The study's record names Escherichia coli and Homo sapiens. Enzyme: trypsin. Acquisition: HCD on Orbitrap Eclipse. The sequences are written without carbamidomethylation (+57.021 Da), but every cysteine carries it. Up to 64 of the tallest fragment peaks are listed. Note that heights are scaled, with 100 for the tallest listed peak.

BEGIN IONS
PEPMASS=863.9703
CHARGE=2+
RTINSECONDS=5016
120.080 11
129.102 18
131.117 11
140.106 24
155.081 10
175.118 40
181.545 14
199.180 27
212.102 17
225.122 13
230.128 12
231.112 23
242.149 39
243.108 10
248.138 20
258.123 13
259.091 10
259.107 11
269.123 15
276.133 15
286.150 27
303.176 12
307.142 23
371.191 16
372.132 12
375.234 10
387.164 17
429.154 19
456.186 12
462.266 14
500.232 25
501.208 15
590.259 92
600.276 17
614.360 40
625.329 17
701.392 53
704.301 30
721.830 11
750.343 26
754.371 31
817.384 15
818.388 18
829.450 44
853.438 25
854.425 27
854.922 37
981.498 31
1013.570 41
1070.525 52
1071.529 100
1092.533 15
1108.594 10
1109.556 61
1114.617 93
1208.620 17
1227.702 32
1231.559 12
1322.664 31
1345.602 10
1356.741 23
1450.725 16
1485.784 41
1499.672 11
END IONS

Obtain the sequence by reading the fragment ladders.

Converting the precursor at m/z 863.9703 (2+) to neutral mass gives 1725.926 Da.

y ladder from the C-terminus, baseline water + proton = 19.018:
y1 175.118: +156.100 = R
y2 303.176: +128.058 = Q
y? 614.360: +311.184 = an unread stretch
y? 701.392: +87.032 = S
y? 829.450: +128.058 = Q
y? 1013.570: +184.120 = possibly A + L/I (order not shown)
y? 1114.617: +101.047 = T
y? 1227.702: +113.085 = L/I
y? 1356.741: +129.039 = E
y? 1485.784: +129.043 = E
Gap between the last y ion and the whole peptide (MH+): 241.15 = possibly L/I + Q (order not shown)

With a proton (1.007) as the starting point, the b ladder from the N-terminus reads:
b2 242.149: +241.142 = possibly L/I + Q (order not shown)
b3 371.191: +129.042 = E
b4 500.232: +129.041 = E

Result: <241.142>EELT<184.120>QS<311.184>QR, incomplete where a mass is shown. I and L are not distinguished.

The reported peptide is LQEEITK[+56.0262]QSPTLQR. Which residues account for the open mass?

241.142 Da is LQ, whose residues add up to 241.143.
184.120 Da is K[+56.0262], whose residues add up to 184.121.
311.184 Da is PTL, whose residues add up to 311.185.
The whole peptide comes to 1725.926 Da, against 1725.926 measured.

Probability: 0.90
Assigned peaks: 175.12 = y1, 225.12 = b2-NH3, 242.15 = b2, 286.15 = y2-NH3, 303.18 = y2, 371.19 = b3, 500.23 = b4, 614.36 = y5, 701.39 = y6, 829.45 = y7, 1013.57 = y8, 1114.62 = y9, 1227.70 = y10, 1356.74 = y11, 1485.78 = y12